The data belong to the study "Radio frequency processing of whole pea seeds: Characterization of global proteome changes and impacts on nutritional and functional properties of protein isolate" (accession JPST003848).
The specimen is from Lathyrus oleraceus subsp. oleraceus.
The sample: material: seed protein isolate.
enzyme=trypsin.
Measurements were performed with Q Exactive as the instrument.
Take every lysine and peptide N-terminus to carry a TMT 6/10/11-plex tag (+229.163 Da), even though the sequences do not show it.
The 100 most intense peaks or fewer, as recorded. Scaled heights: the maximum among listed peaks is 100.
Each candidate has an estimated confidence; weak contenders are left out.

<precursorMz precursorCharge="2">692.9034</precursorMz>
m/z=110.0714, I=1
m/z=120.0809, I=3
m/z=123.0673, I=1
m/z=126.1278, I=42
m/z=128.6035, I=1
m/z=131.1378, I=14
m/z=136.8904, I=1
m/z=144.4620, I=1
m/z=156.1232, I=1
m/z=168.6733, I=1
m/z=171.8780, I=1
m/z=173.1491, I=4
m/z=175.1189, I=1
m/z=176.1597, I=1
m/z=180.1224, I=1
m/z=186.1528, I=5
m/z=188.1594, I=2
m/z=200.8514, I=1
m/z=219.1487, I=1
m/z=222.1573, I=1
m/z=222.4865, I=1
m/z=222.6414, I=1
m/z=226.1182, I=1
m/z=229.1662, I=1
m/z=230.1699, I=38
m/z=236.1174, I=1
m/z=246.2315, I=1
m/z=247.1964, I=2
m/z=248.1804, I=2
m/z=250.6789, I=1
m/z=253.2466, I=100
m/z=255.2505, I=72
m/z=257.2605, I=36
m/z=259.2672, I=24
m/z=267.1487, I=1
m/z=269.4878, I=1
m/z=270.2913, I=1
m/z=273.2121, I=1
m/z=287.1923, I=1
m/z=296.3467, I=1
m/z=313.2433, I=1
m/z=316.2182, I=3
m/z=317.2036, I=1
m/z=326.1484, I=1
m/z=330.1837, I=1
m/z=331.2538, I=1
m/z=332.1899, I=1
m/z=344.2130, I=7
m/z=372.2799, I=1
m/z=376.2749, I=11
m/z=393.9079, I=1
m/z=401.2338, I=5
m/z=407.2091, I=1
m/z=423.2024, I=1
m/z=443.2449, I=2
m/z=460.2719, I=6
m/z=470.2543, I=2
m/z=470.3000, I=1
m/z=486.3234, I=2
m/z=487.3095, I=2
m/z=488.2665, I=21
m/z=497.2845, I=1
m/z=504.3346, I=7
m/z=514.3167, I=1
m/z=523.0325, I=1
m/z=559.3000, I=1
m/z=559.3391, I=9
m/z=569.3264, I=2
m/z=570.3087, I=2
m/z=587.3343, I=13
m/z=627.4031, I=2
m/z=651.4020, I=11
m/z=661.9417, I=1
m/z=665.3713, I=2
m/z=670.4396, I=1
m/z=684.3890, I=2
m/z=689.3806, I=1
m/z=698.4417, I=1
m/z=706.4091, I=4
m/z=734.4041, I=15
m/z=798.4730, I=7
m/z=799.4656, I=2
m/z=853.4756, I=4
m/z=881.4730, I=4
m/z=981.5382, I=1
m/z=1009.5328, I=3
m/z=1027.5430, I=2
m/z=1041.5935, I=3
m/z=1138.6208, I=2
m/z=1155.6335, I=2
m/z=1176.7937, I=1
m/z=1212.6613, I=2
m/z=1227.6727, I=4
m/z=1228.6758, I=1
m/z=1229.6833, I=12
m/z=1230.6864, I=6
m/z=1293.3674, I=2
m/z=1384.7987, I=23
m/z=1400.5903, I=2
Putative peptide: NGSVFFQK
Match probability: 0.99
PTMs: only the fixed ones
Monoisotopic mass: 1383.7916 Da
Intensity explained: 45%
Measured neutral mass: 1383.792 Da
Fragment assignments:
126.1278  reporter ion
230.1699  cleaved tag
1384.7987  precursor
488.2665  b3
734.4041  b5
131.1378  reporter ion
587.3343  b4
376.2749  y1
651.4020  y3
559.3391  a4
798.4730  y4
344.2130  b1
504.3346  y2
460.2719  a3
401.2338  b2
881.4730  b6
706.4091  a5
853.4756  a6
316.2182  a1
120.0809  Imm-F
1041.5935  y7
1009.5328  b7
487.3095  y2-NH3
684.3890  precursor-NH3^2
569.3264  b4-H2O
486.3234  y2-H2O
470.2543  b3-H2O
570.3087  b4-NH3
981.5382  a7
423.2024  int(FFQ)